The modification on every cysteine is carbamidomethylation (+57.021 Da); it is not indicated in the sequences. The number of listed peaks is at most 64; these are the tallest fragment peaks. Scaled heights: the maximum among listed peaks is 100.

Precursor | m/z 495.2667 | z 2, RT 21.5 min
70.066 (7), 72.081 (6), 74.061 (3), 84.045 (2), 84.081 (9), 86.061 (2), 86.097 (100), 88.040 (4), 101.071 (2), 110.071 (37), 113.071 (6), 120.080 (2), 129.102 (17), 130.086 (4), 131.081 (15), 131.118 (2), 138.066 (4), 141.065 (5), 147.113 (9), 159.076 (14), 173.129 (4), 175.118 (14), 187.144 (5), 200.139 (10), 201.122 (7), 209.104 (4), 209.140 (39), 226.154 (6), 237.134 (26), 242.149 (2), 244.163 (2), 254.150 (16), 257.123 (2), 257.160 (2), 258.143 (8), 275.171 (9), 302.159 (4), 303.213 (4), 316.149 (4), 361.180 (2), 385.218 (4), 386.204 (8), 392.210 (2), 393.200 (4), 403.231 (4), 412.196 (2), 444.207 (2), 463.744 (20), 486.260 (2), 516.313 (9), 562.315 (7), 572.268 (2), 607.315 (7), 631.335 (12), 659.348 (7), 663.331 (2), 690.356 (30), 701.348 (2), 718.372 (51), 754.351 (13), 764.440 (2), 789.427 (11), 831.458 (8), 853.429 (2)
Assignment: GTISDIQQK
Match confidence: 99%
PTMs: none
Formula: C41H72N12O16
Monoisotopic mass: 988.5189 Da
Backbone bonds with an ion: 7 of 8
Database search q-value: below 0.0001
Residues whose order the peaks leave open: G1-T2
Fragment ions: y1 at 147.113 | y2 at 275.171 | y3 at 403.231 | y4 at 516.313 | y5 at 631.335 | y6 at 718.372 | y7 at 831.458 | b2 at 159.076 | y1-H2O at 129.102 | y1-NH3 at 130.086 | y2-H2O at 257.160 | y2-NH3 at 258.143 | y3-H2O at 385.218 | y3-NH3 at 386.204 | y6-NH3 at 701.348 | b2-H2O at 141.065 | b3-H2O at 254.150 | a2 at 131.081 | a3 at 244.163 | p-H2O++ at 486.260 | int. IS-CO at 173.129 | int. IS at 201.122 | int. IQ at 242.149 | int. QQ at 257.123 | int. ISD at 316.149 | int. SDIQ at 444.207 | imm(T) at 74.061 | imm(Q-NH3) at 84.045 | imm(K-NH3) at 84.081 | imm(L/I) at 86.097 | imm(D) at 88.040 | imm(Q) at 101.071
Likely interfering peptide: HVM[Oxidation]FVGER, 2+, precursor 495.74. Ions: y1 at 175.118 | b2 at 237.134 | y3 at 361.180 | y5 at 607.315 | y6 at 754.351 | y7 at 853.429

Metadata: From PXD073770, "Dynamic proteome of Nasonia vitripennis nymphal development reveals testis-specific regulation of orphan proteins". Sampled organism(s): Nasonia vitripennis. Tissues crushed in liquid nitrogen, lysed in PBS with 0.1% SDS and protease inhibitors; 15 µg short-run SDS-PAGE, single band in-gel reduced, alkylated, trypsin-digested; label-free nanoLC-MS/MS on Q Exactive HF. Proteolysis: trypsin. The mass spectrometer was Q Exactive HF.